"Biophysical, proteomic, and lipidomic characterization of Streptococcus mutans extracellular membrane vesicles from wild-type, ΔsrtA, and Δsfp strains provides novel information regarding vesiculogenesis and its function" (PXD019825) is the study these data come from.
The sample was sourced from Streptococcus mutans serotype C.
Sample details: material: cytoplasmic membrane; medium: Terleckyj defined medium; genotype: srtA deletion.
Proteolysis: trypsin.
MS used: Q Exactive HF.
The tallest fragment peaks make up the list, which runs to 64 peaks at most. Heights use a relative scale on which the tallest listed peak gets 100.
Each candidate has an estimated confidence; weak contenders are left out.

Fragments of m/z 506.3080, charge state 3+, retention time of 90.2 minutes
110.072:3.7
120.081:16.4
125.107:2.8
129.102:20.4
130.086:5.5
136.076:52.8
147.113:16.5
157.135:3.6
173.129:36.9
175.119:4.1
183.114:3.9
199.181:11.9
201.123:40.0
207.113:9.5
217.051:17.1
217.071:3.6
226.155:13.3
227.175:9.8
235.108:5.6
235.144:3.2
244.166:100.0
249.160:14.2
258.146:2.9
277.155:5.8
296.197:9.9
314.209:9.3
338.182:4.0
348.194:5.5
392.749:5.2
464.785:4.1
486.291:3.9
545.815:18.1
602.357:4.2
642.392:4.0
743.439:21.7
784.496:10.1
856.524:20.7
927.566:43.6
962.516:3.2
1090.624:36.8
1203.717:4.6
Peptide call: LSLLYALTRPLEK
Confidence: 0.99
Competing matches: none
Theoretical neutral mass: 1515.9025 Da; Mass error: -0.2 ppm; Backbone bonds with an ion: 9 of 12; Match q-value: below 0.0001; Protein match: Glucosyltransferase-S (gtfD, P49331); Protein positions: 529-541; Organism: Streptococcus mutans; Measured neutral mass: 1515.902 Da; Residues the ladder does not order: L1-S2, P10-E12
Annotation:
129.10 y1-H2O+
130.09 y1-NH3+
136.08 immonium Y
147.11 y1+
173.13 a2+
183.11 b2-H2O+
199.18 int(LL-CO)
201.12 b2+
207.11 int(YA-CO)
227.18 int(LL)
235.11 int(YA)
249.16 int(LY-CO)
258.15 y2-H2O+
277.16 int(LY)
296.20 b3-H2O+
314.21 b3+
348.19 int(LYA)
486.29 y4+
545.82 y9++
602.36 y10++
642.39 y5+
743.44 y6+
856.52 y7+
927.57 y8+
1090.62 y9+
1203.72 y10+